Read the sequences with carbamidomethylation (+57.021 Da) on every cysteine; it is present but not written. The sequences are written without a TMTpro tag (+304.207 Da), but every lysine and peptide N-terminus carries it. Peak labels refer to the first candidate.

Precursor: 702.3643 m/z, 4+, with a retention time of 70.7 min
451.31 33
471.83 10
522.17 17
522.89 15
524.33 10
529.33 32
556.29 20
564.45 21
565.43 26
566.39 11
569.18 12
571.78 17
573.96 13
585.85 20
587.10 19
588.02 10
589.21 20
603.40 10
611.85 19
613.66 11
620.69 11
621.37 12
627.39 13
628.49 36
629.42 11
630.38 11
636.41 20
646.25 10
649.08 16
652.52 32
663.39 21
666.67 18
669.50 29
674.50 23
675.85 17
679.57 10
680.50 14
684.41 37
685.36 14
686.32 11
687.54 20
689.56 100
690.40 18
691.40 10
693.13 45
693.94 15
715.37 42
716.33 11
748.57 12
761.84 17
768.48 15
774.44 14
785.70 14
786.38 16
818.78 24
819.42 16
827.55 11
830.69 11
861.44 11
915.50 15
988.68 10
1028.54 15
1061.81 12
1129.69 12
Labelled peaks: 451.31 -> y1 | 471.83 -> b5(2+) | 529.33 -> b6(2+) | 556.29 -> b2 | 564.45 -> y2 | 585.85 -> b7(2+) | 636.41 -> b8(2+) | 663.39 -> y3 | 684.41 -> b3 | 685.36 -> b3 M+1 | 715.37 -> b15(3+) | 768.48 -> y10(2+) | 774.44 -> b10(2+) | 915.50 -> y5
Candidate peptides:
- NHQEEDLTEFLCAN[Deamidated]HVLK, probability 95%
Modifications: deamidation on N14; Matched intensity: 26%; Backbone bonds with an ion: 11 of 17; From protein: Protein canopy homolog 3 (CNPY3, Q9BT09); Organism: Homo sapiens; Measured neutral mass: 2805.428 Da

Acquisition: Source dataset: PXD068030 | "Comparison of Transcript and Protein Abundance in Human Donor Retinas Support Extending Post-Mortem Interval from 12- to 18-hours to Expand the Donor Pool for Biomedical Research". The sample was obtained from Homo sapiens. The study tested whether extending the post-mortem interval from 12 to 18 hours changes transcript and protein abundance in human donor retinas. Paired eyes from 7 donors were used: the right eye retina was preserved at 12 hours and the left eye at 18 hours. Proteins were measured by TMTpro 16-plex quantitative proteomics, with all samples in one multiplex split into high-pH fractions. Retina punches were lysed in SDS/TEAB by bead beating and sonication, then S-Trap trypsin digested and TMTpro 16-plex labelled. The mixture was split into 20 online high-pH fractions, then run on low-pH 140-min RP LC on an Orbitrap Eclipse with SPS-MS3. The sample: material: retina (macular punch inferior to fovea); mixed in multiplex: post-mortem interval 12 h and 18 h, 7 donors; fraction: high pH fraction 22% acetonitrile. Peptides were produced with trypsin as the protease. Recorded with CID fragmentation (instrument: Orbitrap Eclipse). Fragment m/z values are accurate only to about 0.5.